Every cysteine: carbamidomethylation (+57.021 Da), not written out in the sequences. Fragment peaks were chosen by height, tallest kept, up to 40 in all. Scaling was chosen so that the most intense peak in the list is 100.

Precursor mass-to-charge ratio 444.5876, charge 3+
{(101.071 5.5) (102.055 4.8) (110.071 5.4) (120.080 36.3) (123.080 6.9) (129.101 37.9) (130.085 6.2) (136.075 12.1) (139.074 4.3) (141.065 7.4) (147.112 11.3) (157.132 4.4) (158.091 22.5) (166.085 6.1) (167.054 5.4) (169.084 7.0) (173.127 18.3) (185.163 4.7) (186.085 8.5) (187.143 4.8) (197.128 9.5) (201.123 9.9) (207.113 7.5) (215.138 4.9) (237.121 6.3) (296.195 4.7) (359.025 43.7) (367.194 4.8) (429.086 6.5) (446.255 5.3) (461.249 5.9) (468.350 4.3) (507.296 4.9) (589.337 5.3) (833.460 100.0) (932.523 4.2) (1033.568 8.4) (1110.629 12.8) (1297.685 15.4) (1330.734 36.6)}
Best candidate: NAITVPFKAWGK 0.99
Molecular formula: C64H98N16O15 | Monoisotopic mass: 1330.7398 Da | Error: +0.9 ppm | Measured neutral mass: 1330.741 Da
Ion assignments: 120.080: imm. F | 129.101: y1-H2O+ | 130.085: y1-NH3+ | 147.112: y1+ | 158.091: a2+ | 173.127: int. TV-CO | 186.085: b2+ | 187.143: int. IT-CO | 197.128: int. VP | 201.123: int. TV | 215.138: int. IT | 461.249: y4+ | 589.337: y5+ | 833.460: y7+ | 932.523: y8+ | 1033.568: y9+

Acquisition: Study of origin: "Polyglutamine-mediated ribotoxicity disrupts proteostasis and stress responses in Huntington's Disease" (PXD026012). The study covers Homo sapiens and Mus musculus. Recorded for this sample: method: HCD, Orbitrap MS/MS peak list (MaxQuant). The peptides come from proteins digested with trypsin. Fragment m/z values are singly charged equivalents where a charge could be assigned, and as recorded otherwise.